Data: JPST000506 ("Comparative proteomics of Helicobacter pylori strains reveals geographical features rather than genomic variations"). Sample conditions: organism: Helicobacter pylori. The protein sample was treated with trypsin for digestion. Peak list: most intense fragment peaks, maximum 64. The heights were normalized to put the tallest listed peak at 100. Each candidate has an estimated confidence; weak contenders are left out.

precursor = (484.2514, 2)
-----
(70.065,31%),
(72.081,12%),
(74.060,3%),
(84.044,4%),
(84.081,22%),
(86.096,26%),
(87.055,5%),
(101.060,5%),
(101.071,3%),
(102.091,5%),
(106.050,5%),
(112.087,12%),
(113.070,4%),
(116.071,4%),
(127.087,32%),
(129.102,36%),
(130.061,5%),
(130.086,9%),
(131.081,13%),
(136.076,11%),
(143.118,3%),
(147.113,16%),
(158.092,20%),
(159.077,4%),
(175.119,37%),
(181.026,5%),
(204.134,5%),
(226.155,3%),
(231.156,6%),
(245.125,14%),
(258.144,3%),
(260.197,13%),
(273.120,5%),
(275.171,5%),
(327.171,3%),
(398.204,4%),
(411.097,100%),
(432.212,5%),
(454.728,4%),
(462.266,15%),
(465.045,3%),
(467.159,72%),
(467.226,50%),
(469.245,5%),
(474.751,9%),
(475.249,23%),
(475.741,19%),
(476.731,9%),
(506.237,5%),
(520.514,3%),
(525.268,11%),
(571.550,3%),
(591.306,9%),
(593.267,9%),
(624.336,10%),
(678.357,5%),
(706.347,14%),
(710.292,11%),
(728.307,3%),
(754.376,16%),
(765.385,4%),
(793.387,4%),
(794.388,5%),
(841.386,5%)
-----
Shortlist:
#1 [Carbamidomethyl]-RYESLSR: likely, 75%
Neutral mass: 966.488 Da
Marked peaks:
immonium E-H2O: 84.044
immonium L/I: 86.096
immonium R-NH3: 112.087
immonium Y: 136.076
y1-NH3: 158.092
y1: 175.119
y2-NH3: 245.125
y4: 462.266
precursor-H2O 2+: 475.249
precursor-NH3 2+: 475.741
b3: 506.237
y5: 591.306
b4: 593.267
a5: 678.357
b5: 706.347
y6: 754.376
a6: 765.385
b6: 793.387